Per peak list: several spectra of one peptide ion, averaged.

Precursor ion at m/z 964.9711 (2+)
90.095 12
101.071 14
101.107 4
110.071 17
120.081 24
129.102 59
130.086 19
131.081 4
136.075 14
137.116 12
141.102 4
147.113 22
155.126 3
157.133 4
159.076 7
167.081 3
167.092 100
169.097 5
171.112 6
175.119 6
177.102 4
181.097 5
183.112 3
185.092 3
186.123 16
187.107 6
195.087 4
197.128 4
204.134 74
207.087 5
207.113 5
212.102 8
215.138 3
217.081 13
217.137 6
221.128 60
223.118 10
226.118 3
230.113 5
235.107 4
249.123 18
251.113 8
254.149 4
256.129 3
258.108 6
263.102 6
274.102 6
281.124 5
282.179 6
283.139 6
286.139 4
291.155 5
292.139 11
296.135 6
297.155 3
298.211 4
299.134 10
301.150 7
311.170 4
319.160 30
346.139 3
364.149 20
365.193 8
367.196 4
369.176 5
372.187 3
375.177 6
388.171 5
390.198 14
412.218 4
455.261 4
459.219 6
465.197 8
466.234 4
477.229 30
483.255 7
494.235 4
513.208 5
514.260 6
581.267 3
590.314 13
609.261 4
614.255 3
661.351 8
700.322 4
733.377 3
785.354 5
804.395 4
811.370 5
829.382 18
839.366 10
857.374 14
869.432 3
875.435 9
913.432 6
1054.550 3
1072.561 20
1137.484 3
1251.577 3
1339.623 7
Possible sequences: {"TFDTPTH[+57.0215]PNSLALSADGK": "99%"}
Modified residues: carbamidomethylation on H7 | Monoisotopic mass: 1927.9276 Da | Intensity explained: 62% | Bonds covered: 11 of 17 | Protein's organism: Escherichia coli | Order taken from the database: T1-F2, P5-H7, P8-L11
Fragment matches: 101.107 = imm K; 110.071 = imm H; 120.081 = imm F; 129.102 = y1-H2O; 130.086 = y1-NH3; 131.081 = SA-CO internal; 147.113 = y1; 159.076 = SA internal; 186.123 = y2-H2O; 187.107 = y2-NH3; 204.134 = y2; 212.102 = PN internal; 217.081 = DT internal; 221.128 = a2; 235.107 = FD-CO internal; 249.123 = b2; 263.102 = FD internal; 274.102 = SAD internal; 281.124 = PNS-H2O internal; 292.139 = H[+57.0215]P internal; 296.135 = TH[+57.0215] internal; 298.211 = LAL internal; 299.134 = PNS internal; 301.150 = y3-H2O; 319.160 = y3; 346.139 = b3-H2O; 364.149 = b3; 372.187 = y4-H2O; 390.198 = y4; 412.218 = PNSL internal; 459.219 = y5-H2O; 465.197 = b4; 477.229 = y5; 483.255 = PNSLA internal; 494.235 = TPTH[+57.0215] internal; 590.314 = y6; 661.351 = y7; 829.382 = a7; 839.366 = b7-H2O; 857.374 = b7; 1054.550 = y11-H2O; 1072.561 = y11; 1137.484 = b10-H2O; 1339.623 = b12

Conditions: The sample analysed here came from Escherichia coli. Fragmentation used: HCD.